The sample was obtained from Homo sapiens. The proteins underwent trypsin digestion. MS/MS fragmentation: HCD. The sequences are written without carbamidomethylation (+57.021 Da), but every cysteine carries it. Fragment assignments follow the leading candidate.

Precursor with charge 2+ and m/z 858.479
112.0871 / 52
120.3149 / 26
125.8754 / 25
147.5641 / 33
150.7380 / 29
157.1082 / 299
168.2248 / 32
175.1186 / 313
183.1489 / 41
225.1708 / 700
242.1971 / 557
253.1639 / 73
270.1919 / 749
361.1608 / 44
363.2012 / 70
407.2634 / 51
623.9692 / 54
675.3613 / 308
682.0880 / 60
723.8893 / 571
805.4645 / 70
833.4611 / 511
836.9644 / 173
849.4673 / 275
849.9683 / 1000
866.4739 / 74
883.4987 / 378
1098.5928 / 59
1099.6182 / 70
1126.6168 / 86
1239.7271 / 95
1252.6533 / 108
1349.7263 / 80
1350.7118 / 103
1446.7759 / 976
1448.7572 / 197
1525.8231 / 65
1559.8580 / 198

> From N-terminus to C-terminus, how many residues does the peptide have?
16 residues.

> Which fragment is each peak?
175.1186 -> y1 +R; 363.2012 -> y3 +TS; 883.4987 -> y8; 1098.5928 -> y10 +SQ; 1252.6533 -> y12 +PG; 1349.7263 -> y13 +P; 675.3613 -> y13^2; 1446.7759 -> y14 +P; 723.8893 -> y14^2; 1559.8580 -> y15 +I; 270.1919 -> b2 +RI; 833.4611 -> b8; 1239.7271 -> b12; 157.1082 -> y1-H2O; 866.4739 -> y8-NH3; 253.1639 -> b2-NH3; 242.1971 -> a2; 805.4645 -> a8; 849.4673 -> prec-H2O^2; 849.9683 -> prec-NH3^2; 407.2634 -> internal PPVL; 112.0871 -> Imm-R-NH3

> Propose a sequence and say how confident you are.
RIPPPGSQPPVLNTSR (99%)

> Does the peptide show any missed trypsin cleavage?
1 skipped, after R1.

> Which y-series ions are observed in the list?
y1, y3, y8, y10, y12, y13, y14 and y15.

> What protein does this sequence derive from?
Protein PRRC2B (PRRC2B, Q5JSZ5), residues 2111 to 2126.